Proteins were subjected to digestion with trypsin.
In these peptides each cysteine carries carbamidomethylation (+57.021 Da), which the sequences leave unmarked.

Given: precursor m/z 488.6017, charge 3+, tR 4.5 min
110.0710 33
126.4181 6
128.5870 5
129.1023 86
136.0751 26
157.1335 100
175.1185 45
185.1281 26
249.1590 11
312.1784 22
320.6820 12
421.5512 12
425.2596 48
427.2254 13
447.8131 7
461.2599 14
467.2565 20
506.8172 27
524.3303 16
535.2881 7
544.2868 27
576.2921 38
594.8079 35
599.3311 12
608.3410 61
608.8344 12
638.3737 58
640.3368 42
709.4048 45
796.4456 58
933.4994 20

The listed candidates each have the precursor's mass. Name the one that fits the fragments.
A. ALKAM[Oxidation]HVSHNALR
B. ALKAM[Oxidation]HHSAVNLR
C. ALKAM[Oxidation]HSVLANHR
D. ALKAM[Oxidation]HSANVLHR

Answer: D (ALKAM[Oxidation]HSANVLHR).

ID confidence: 99%
Ions assigned: 175.1185 (y1+) | 312.1784 (y2+) | 425.2596 (y3+) | 524.3303 (y4+) | 638.3737 (y5+) | 709.4048 (y6+) | 796.4456 (y7+) | 933.4994 (y8+) | 467.2565 (y8++) | 576.2921 (y10++) | 640.3368 (y11++) | 427.2254 (y11+++) | 185.1281 (b2+) | 544.2868 (y10-CH4SO++) | 608.3410 (y11-CH4SO++) | 157.1335 (a2+) | 110.0710 (H immonium)